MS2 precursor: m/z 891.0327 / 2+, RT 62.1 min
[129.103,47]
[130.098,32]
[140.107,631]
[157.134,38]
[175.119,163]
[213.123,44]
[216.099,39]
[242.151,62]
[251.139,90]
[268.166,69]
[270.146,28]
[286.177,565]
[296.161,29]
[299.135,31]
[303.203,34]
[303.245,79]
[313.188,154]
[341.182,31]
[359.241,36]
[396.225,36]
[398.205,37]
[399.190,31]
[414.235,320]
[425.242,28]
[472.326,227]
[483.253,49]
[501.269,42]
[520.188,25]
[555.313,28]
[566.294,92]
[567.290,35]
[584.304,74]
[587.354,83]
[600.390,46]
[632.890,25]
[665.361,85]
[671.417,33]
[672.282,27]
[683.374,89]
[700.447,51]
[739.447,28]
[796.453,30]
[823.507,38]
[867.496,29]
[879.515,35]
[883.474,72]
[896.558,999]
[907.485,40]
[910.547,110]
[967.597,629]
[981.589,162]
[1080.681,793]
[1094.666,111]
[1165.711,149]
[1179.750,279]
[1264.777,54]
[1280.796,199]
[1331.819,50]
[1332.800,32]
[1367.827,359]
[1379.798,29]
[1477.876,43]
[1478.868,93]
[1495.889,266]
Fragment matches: 175.119 -> y1, 359.241 -> y2, 472.326 -> y3, 587.354 -> y4, 896.558 -> y7, 967.597 -> y8, 1080.681 -> y9, 1179.750 -> y10, 1280.796 -> y11, 1367.827 -> y12, 1495.889 -> y13, 286.177 -> b2, 414.235 -> b3, 501.269 -> b4, 1477.876 -> y13-H2O, 1478.868 -> y13-NH3, 739.447 -> y13-H2O++, 268.166 -> b2-H2O, 396.225 -> b3-H2O, 483.253 -> b4-H2O, 584.304 -> b5-H2O, 683.374 -> b6-H2O, 796.453 -> b7-H2O, 867.496 -> b8-H2O, 216.099 -> internal-QS, 313.188 -> internal-K[Propionyl]Q, 425.242 -> internal-PVID
Candidate sequences:
1. TK[Propionyl]QSTVLAPVIDLK[Propionyl]R - probable, 90%
Mods: propionylation on K2 and propionylation on K14 | Molecular formula: C80H141N21O24 | Precursor mass error: +2.8 ppm | Protein: Splicing factor 45 (RBM17, Q96I25) | Measured neutral mass: 1780.051 Da

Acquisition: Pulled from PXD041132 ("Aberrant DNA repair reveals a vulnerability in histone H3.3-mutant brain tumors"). In terms of species, the sample is from Homo sapiens. Experimental condition: strain: U2OS; material: cells (histone gel bands from total extract). Proteolysis was carried out with trypsin. Tandem mass spectra were obtained on Q Exactive HF by means of HCD fragmentation.